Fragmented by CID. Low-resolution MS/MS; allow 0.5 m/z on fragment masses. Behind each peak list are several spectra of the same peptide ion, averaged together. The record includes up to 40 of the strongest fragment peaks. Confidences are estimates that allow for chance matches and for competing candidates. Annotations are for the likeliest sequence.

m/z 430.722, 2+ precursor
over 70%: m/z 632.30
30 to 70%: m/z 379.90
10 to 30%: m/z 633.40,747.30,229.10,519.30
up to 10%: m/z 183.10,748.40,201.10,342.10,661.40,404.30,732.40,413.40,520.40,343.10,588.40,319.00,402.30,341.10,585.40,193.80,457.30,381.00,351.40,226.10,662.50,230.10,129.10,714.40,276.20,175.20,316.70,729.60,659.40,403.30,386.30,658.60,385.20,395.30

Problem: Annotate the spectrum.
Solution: y2 at 276.20, y3 at 404.30, y4 at 519.30, y5 at 632.30, y5++ at 316.70, y6 at 747.30, b2 at 229.10, b3 at 342.10, b4 at 457.30, b5 at 585.40, b6 at 714.40, y1-H2O at 129.10, y3-H2O at 386.30, a2 at 201.10, y4 isotope at 520.40, y5 isotope at 633.40, y6 isotope at 748.40

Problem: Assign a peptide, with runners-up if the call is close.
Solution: IDIDQEK (confident)

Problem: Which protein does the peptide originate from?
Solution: Multidrug efflux pump subunit AcrB (acrB, P31224), residues 729 to 735.

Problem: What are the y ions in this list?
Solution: y2, y3, y4, y5 and y6.

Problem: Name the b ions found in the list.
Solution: b2, b3, b4, b5 and b6.